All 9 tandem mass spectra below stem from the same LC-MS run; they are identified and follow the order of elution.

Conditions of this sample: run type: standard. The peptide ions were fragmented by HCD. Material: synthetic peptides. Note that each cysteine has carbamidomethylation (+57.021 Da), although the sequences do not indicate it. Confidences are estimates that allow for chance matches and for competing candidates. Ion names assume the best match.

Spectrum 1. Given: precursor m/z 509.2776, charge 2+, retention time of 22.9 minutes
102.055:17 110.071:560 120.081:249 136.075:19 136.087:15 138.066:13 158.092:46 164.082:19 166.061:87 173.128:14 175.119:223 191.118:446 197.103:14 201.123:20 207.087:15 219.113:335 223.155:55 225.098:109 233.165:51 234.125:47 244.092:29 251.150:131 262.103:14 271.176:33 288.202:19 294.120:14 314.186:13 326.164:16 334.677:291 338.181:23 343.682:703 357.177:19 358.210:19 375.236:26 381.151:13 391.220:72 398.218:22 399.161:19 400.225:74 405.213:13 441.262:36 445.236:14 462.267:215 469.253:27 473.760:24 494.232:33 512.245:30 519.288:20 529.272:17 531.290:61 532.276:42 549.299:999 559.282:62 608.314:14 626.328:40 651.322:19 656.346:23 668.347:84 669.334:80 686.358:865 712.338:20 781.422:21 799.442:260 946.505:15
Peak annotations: imm. H = 110.071 | imm. F = 120.081 | y1-NH3 = 158.092 | internal-SL-CO = 173.128 | y1 = 175.119 | a2 = 191.118 | internal-HS-CO = 197.103 | internal-SL = 201.123 | internal-HS-H2O = 207.087 | b2 = 219.113 | internal-IH-CO = 223.155 | internal-HS = 225.098 | internal-SSS-H2O = 244.092 | internal-IH = 251.150 | internal-SSS = 262.103 | y2-NH3 = 271.176 | y2 = 288.202 | b3-H2O = 314.186 | y6-H2O++ = 334.677 | internal-IHS = 338.181 | y6++ = 343.682 | y3-NH3 = 358.210 | y3 = 375.236 | y7-H2O++ = 391.220 | internal-FIH = 398.218 | internal-HSSS = 399.161 | y7++ = 400.225 | a4 = 441.262 | y4-NH3 = 445.236 | y4 = 462.267 | b4 = 469.253 | y8++ = 473.760 | y5-H2O = 531.290 | y5-NH3 = 532.276 | y5 = 549.299 | y6-H2O = 668.347 | y6-NH3 = 669.334 | y6 = 686.358 | b7-H2O = 712.338 | y7 = 799.442 | y8 = 946.505
What it could be: {"AFIHSSSLR": 0.99}

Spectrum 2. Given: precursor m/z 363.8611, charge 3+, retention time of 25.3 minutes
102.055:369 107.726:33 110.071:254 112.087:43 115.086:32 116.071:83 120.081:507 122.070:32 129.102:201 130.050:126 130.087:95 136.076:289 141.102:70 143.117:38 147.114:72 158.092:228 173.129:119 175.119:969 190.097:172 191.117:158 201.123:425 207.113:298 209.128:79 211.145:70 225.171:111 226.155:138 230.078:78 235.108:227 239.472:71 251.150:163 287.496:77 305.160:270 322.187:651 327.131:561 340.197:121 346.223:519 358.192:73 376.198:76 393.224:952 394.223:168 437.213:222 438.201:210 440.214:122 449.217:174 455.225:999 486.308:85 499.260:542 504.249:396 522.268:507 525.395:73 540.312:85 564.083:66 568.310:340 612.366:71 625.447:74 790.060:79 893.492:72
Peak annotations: imm. E = 102.055 | imm. R-NH3 = 112.087 | imm. F = 120.081 | y1-NH3 = 158.092 | y1 = 175.119 | b2-NH3 = 209.128 | b2 = 226.155 | internal-ND = 230.078 | y2-NH3 = 305.160 | y2 = 322.187 | internal-PND = 327.131 | b3 = 340.197 | y3-NH3 = 376.198 | y3 = 393.224 | b4-H2O = 437.213 | b4-NH3 = 438.201 | internal-PNDL = 440.214 | b4 = 455.225 | y4 = 522.268 | a5 = 540.312 | b5 = 568.310
What it could be: {"KPNDLEAFR": 0.99}

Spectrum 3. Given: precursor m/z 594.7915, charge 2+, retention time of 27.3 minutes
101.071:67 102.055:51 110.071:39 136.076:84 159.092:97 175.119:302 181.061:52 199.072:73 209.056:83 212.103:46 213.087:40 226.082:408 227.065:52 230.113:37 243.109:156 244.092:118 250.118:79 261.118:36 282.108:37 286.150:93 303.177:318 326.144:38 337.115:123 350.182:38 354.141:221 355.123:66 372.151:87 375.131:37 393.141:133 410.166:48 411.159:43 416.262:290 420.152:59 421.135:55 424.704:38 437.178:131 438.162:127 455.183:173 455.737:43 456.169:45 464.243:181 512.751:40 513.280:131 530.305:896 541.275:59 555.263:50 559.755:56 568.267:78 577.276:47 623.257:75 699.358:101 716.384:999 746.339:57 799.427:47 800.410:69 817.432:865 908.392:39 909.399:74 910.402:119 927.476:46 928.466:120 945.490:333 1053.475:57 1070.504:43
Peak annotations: imm. Q = 101.071 | a1 = 102.055 | imm. W = 159.092 | y1 = 175.119 | internal-QT-H2O = 212.103 | b2-H2O = 226.082 | b2-NH3 = 227.065 | internal-QT = 230.113 | internal-NQ = 243.109 | b2 = 244.092 | y2-NH3 = 286.150 | y2 = 303.177 | y5-NH3++ = 350.182 | b3-H2O = 354.141 | b3-NH3 = 355.123 | b3 = 372.151 | y3 = 416.262 | b4-H2O = 455.183 | b4-NH3 = 456.169 | y7-H2O++ = 464.243 | y4-NH3 = 513.280 | y4 = 530.305 | y5-NH3 = 699.358 | y5 = 716.384 | y6-H2O = 799.427 | y6-NH3 = 800.410 | y6 = 817.432 | y7-H2O = 927.476 | y7-NH3 = 928.466 | y7 = 945.490
What it could be: {"ENQTWNLQR": 0.99}

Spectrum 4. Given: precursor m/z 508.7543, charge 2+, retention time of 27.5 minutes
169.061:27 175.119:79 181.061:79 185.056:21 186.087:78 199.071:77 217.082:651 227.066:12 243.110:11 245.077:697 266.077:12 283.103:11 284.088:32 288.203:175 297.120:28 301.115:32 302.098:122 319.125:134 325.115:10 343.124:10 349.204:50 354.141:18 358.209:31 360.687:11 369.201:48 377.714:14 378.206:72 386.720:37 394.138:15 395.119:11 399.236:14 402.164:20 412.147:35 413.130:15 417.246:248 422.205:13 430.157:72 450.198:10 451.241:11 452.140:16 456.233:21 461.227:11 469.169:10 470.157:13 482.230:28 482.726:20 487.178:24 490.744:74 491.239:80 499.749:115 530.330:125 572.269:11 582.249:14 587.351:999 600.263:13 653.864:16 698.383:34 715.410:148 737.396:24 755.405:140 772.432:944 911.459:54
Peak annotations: y1 = 175.119 | internal-GQ = 186.087 | a2 = 217.082 | b2-H2O = 227.066 | internal-GQG = 243.110 | b2 = 245.077 | b3-H2O = 284.088 | y2 = 288.203 | b3 = 302.098 | y6-H2O++ = 349.204 | y6++ = 358.209 | y7-H2O++ = 377.714 | y7-NH3++ = 378.206 | y7++ = 386.720 | y3-H2O = 399.236 | a4 = 402.164 | b4-H2O = 412.147 | b4-NH3 = 413.130 | y3 = 417.246 | b4 = 430.157 | y8++ = 451.241 | b5-H2O = 469.169 | b5-NH3 = 470.157 | b5 = 487.178 | precursor-H2O++ = 499.749 | y4 = 530.330 | a6 = 572.269 | b6-H2O = 582.249 | y5 = 587.351 | b6 = 600.263 | y6-NH3 = 698.383 | y6 = 715.410 | y7-NH3 = 755.405 | y7 = 772.432
What it could be: {"DEGQGLELR": 0.99}

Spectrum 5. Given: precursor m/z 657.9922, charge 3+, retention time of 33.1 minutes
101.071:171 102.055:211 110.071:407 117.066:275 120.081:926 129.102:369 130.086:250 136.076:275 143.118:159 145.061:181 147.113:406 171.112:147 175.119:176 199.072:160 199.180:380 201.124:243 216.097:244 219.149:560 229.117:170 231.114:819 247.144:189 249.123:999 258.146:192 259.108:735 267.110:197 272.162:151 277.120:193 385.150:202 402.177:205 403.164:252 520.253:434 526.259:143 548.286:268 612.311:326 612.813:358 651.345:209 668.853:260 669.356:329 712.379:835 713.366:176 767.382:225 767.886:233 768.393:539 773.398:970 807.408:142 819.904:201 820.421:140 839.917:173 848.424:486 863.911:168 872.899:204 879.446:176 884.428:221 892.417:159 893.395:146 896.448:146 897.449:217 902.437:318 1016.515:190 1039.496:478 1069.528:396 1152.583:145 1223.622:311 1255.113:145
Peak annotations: imm. Q = 101.071 | a1 = 102.055 | imm. H = 110.071 | internal-GS-CO = 117.066 | imm. F = 120.081 | y1-H2O = 129.102 | y1-NH3 = 130.086 | internal-GS = 145.061 | y1 = 147.113 | internal-SI = 201.124 | internal-SQ = 216.097 | a2 = 249.123 | y2-NH3 = 258.146 | b2-H2O = 259.108 | internal-HE = 267.110 | internal-SIA = 272.162 | b2 = 277.120 | b4-H2O = 403.164 | y8++ = 520.253 | y4 = 548.286 | y10++ = 612.311 | y10++ 13C = 612.813 | y11++ = 668.853 | y11++ 13C = 669.356 | y12++ = 712.379 | y13-NH3++ = 767.886 | y6 = 773.398 | y14++ = 819.904 | y15-NH3++ = 839.917 | y15++ = 848.424 | y7-H2O = 884.428 | y7 = 902.437 | y8 = 1039.496 | y9 = 1152.583 | y10 = 1223.622
What it could be: {"EFGSQSIAIHEPQCLQK": 0.99}

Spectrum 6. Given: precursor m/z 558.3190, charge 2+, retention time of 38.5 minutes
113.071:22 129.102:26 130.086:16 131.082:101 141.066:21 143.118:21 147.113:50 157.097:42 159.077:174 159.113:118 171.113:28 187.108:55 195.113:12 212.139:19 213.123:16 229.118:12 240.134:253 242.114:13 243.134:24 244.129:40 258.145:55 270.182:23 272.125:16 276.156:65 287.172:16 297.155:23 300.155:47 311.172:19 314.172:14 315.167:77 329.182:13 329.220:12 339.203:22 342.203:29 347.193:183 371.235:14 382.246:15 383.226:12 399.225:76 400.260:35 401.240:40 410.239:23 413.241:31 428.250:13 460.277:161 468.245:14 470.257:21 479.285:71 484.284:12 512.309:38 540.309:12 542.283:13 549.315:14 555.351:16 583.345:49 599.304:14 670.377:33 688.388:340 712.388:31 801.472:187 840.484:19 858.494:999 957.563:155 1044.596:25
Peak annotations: y1-H2O = 129.102 | y1-NH3 = 130.086 | a2 = 131.082 | b2-H2O = 141.066 | internal-GL-CO = 143.118 | y1 = 147.113 | internal-VG = 157.097 | b2 = 159.077 | internal-SV-CO = 159.113 | internal-GL = 171.113 | internal-SV = 187.108 | internal-EV = 229.118 | b3-H2O = 240.134 | internal-LE = 243.134 | internal-SVG = 244.129 | b3 = 258.145 | internal-VGL = 270.182 | y2 = 276.156 | a4 = 287.172 | b4-H2O = 297.155 | internal-GLE = 300.155 | internal-LAE = 314.172 | b4 = 315.167 | y3-H2O = 329.182 | internal-LEV = 342.203 | y3 = 347.193 | internal-VGLE = 399.225 | y7++ = 401.240 | b5-H2O = 410.239 | internal-EVLA = 413.241 | b5 = 428.250 | y4 = 460.277 | y9++ = 479.285 | precursor-H2O++ = 549.315 | y6-H2O = 670.377 | y6 = 688.388 | y7 = 801.472 | b9 = 840.484 | y8 = 858.494 | y9 = 957.563 | y10 = 1044.596
What it could be: {"ASVGLEVLAEK": 0.99}

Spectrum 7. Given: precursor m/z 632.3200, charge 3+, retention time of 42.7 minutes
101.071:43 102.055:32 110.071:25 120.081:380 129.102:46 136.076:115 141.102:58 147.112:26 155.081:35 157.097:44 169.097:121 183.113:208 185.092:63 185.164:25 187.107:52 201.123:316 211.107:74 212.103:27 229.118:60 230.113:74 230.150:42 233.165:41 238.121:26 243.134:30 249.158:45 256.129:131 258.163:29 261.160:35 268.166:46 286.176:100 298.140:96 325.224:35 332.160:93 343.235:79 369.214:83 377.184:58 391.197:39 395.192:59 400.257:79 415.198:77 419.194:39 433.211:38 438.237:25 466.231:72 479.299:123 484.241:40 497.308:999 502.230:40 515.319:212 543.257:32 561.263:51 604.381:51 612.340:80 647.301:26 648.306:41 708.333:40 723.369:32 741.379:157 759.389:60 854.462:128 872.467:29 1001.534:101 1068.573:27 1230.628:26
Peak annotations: imm. Q = 101.071 | a1 = 102.055 | imm. F = 120.081 | y1-H2O = 129.102 | imm. Y = 136.076 | internal-PA-CO = 141.102 | y1 = 147.112 | internal-PG = 155.081 | internal-SP-CO = 157.097 | internal-PA = 169.097 | internal-SP = 185.092 | internal-VS = 187.107 | a2 = 201.123 | b2-H2O = 211.107 | internal-TQ-H2O = 212.103 | b2 = 229.118 | internal-TQ = 230.113 | y2-H2O = 230.150 | internal-FL-CO = 233.165 | internal-SPA-H2O = 238.121 | internal-LE = 243.134 | y5-H2O++ = 249.158 | internal-SPA = 256.129 | y5++ = 258.163 | internal-FL = 261.160 | internal-PGL = 268.166 | b3-H2O = 298.140 | internal-PAY = 332.160 | y3-H2O = 343.235 | internal-PGLT = 369.214 | internal-TQF = 377.184 | b4-H2O = 395.192 | y4-H2O = 400.257 | internal-SPAY = 419.194 | internal-PAYT = 433.211 | b5-H2O = 466.231 | b5 = 484.241 | y5-H2O = 497.308 | y5 = 515.319 | internal-PAYTQ = 561.263 | y6-H2O = 612.340 | b6 = 647.301 | internal-PAYTQF = 708.333 | y7-H2O = 741.379 | y7 = 759.389 | y8-H2O = 854.462 | y8 = 872.467 | y9-H2O = 1001.534 | y11-H2O = 1230.628
What it could be: {"EVSPAYTQFLEDPGLTK": 0.90}

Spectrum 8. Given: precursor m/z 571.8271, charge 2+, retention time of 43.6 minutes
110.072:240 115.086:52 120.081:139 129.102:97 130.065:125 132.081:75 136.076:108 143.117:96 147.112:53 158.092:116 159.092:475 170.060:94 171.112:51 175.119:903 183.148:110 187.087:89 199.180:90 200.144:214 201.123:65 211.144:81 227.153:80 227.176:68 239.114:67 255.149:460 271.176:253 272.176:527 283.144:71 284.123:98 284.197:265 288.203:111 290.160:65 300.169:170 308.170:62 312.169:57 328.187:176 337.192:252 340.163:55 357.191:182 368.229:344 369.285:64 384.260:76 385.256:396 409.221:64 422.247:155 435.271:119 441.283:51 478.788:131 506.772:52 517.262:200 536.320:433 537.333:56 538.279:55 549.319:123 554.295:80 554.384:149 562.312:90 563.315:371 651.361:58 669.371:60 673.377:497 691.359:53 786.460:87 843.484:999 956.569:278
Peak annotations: imm. H = 110.072 | imm. F = 120.081 | internal-LG-CO = 143.117 | y1-NH3 = 158.092 | imm. W = 159.092 | internal-LG = 171.112 | y1 = 175.119 | internal-HT = 239.114 | y2-NH3 = 271.176 | a2 = 272.176 | internal-LGL = 284.197 | y2 = 288.203 | b2 = 300.169 | internal-GLH = 308.170 | y5-H2O++ = 328.187 | y5++ = 337.192 | b3 = 357.191 | internal-GLHT = 409.221 | y7++ = 422.247 | y3 = 435.271 | y8++ = 478.788 | y4 = 536.320 | precursor-NH3++ = 563.315 | y5 = 673.377 | y6 = 786.460 | y7 = 843.484 | y8 = 956.569
What it could be: {"WLGLHTFIR": 0.99}

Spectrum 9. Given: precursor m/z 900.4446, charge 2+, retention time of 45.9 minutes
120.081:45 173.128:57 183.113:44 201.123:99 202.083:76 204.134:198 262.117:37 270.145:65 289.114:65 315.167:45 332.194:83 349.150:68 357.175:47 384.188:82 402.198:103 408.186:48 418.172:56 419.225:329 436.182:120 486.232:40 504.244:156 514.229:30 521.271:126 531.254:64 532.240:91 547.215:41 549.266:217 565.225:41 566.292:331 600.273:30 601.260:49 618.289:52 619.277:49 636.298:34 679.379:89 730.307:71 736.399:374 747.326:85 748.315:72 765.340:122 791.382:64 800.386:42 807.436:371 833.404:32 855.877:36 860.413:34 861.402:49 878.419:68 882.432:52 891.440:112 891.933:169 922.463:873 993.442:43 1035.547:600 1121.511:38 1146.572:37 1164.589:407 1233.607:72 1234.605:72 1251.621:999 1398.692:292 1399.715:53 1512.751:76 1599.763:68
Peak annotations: imm. F = 120.081 | a2 = 173.128 | b2-H2O = 183.113 | b2 = 201.123 | internal-SN = 202.083 | y2 = 204.134 | internal-NF = 262.117 | b3-H2O = 270.145 | internal-SSN = 289.114 | y3-NH3 = 315.167 | y3 = 332.194 | internal-SNF = 349.150 | internal-IDAG = 357.175 | b4-H2O = 384.188 | b4 = 402.198 | y4 = 419.225 | internal-SSNF = 436.182 | a5 = 521.271 | b5-H2O = 531.254 | b5-NH3 = 532.240 | b5 = 549.266 | y5 = 566.292 | b6-H2O = 618.289 | b6-NH3 = 619.277 | b6 = 636.298 | y6 = 679.379 | y7 = 736.399 | b7-H2O = 747.326 | b7-NH3 = 748.315 | b7 = 765.340 | y15-H2O++ = 791.382 | y15++ = 800.386 | y8 = 807.436 | b8-H2O = 860.413 | b8-NH3 = 861.402 | b8 = 878.419 | precursor-H2O++ = 891.440 | precursor-NH3++ = 891.933 | y9 = 922.463 | y10 = 1035.547 | b11 = 1121.511 | y11-H2O = 1146.572 | y11 = 1164.589 | y12-H2O = 1233.607 | b12 = 1234.605 | y12 = 1251.621 | y13 = 1398.692 | y15 = 1599.763
What it could be: {"LSSNFSEIDAGLFSQGK": 0.99}